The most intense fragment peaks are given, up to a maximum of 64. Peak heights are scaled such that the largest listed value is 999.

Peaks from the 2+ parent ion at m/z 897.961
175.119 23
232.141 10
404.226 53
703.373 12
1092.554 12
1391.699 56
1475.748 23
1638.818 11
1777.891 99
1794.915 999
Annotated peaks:
  175.119 y1
  404.226 y3
  703.373 y6
  1092.554 b9
  1391.699 b12
  1475.748 y13
  1638.818 y14
  1794.915 parent
Possible sequences:
1. RYPAQFISEAIDQTR (fairly high, 90%)
Elemental formula: C79H123N23O25
Theoretical neutral mass: 1793.9060 Da
Source protein: Isoleucine--tRNA ligase (ileS, A0ABY3Z8U7)
Protein positions: 548-562
Organism: Streptomyces rimosus

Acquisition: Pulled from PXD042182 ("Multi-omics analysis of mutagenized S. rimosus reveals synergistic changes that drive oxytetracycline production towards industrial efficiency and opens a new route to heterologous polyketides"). Origin (species): Streptomyces rimosus subsp. rimosus. Proteolysis was carried out with trypsin. Instrument for these spectra: Q Exactive HF. Note that fragments of known charge are reported as if singly charged.